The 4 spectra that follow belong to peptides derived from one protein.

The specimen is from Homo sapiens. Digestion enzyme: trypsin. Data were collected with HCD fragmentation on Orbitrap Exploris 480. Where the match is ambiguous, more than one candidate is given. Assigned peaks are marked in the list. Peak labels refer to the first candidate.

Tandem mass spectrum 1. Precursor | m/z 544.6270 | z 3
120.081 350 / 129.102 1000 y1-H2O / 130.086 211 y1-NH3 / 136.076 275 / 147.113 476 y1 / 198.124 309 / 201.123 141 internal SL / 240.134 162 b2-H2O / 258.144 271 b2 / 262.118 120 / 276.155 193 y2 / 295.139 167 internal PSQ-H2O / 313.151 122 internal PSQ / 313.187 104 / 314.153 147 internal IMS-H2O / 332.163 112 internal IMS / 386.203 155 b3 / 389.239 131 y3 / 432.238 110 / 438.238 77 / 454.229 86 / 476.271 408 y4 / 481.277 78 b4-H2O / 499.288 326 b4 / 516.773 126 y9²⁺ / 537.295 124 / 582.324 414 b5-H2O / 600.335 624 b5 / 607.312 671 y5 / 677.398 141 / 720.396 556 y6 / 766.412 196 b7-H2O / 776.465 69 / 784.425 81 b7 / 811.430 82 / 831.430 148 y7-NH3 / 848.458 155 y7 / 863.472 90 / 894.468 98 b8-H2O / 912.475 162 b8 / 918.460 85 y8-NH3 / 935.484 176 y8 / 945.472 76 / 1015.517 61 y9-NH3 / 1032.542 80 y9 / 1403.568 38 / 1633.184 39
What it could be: {"KEQLTPSQIMSLEK": "firm"}

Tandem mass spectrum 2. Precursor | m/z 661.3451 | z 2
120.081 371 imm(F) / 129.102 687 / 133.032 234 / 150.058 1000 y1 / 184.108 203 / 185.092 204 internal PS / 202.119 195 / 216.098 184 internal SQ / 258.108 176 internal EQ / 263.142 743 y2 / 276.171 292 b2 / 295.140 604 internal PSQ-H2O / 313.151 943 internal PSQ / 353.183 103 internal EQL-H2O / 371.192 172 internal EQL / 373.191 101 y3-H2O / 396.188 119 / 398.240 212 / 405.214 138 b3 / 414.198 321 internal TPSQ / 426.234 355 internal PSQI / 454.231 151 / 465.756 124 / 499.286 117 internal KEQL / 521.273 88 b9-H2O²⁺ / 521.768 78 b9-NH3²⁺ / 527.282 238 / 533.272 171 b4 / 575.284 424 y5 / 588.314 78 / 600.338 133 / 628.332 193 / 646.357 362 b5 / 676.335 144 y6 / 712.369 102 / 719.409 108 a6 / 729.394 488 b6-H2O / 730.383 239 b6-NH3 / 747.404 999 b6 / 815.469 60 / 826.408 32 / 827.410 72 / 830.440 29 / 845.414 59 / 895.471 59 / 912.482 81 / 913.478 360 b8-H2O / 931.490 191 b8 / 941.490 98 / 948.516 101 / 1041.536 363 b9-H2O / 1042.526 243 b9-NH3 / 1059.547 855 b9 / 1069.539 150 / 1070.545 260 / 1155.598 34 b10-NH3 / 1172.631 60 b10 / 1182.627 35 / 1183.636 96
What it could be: {"FKEQLTPSQIM": "firm"}

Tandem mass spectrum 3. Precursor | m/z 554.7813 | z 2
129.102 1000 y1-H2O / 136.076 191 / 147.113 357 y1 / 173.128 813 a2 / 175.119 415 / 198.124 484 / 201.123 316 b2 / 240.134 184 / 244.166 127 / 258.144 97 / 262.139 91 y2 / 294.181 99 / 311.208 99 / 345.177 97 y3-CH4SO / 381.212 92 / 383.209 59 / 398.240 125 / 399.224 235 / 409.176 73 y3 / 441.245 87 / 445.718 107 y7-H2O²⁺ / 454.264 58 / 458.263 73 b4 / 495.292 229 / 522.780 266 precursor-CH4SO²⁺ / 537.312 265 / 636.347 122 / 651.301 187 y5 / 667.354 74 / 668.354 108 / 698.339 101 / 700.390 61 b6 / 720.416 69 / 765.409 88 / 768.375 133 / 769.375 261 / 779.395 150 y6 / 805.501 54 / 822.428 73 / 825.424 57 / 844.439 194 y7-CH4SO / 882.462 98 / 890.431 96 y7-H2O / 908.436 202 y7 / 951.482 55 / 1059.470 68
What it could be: {"SLEKEIM[Oxidation]DK": "firm"}

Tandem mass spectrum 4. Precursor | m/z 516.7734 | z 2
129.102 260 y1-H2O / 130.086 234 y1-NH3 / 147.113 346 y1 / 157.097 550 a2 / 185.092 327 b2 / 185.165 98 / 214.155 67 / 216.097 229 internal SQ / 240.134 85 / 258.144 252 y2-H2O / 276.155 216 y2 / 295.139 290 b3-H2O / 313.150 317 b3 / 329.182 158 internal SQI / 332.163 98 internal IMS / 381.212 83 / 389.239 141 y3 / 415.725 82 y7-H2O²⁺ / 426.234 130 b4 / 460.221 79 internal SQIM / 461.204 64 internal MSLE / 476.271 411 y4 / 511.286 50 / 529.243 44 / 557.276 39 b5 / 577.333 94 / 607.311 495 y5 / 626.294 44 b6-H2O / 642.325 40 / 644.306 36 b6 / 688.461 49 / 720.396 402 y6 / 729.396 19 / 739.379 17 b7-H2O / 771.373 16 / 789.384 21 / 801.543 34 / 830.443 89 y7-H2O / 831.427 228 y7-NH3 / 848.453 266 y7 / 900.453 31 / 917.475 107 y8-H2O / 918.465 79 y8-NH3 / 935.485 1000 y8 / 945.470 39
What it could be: {"PSQIMSLEK": "firm"}

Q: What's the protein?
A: Transcription factor A, mitochondrial (TFAM, Q00059).

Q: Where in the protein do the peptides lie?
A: FKEQLTPSQIM (117-127), KEQLTPSQIMSLEK (118-131), PSQIMSLEK (123-131), SLEKEIMDK (128-136).

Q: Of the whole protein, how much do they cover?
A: The covered part amounts to 20 of 246 residues (8%).